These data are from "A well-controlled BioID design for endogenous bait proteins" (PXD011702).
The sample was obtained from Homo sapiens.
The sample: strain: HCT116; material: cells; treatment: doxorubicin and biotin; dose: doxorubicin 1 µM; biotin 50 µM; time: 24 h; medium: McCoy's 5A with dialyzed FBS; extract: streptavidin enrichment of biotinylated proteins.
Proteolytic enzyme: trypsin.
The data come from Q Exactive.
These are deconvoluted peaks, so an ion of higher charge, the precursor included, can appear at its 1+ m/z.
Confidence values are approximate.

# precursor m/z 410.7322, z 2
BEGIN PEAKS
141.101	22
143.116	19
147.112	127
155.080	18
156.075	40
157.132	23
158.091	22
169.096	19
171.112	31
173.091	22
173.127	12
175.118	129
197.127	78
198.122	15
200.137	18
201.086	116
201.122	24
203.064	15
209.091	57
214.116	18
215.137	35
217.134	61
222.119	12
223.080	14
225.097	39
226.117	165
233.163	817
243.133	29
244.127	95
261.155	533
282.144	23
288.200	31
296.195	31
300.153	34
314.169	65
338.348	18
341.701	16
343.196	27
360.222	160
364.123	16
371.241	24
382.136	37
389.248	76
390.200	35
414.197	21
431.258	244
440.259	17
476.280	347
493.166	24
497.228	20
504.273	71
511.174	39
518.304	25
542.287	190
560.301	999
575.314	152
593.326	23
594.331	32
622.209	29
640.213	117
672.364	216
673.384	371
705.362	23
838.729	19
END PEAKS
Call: FLEAVNK
Reliability: 0.99
Other contenders: none in contention
Calculated mass: 819.4491 Da
Precursor error: +1.0 ppm
Bonds covered: 5 of 6
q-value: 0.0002
Precursor neutral mass: 819.450 Da
Order not shown by the fragments: L2-E3
Peak labels: {"143.116": "int(AV-CO)", "147.112": "y1", "171.112": "int(AV)", "173.091": "int(EA-CO)", "201.086": "int(EA)", "214.116": "int(VN)", "215.137": "int(LE-CO)", "233.163": "a2", "243.133": "int(LE)", "244.127": "y2-NH3", "261.155": "y2", "282.144": "int(EAV-H2O)", "300.153": "int(EAV)", "314.169": "int(LEA)", "343.196": "y3-NH3", "360.222": "y3", "390.200": "b3", "414.197": "int(EAVN)", "431.258": "y4", "560.301": "b5", "673.384": "y6"}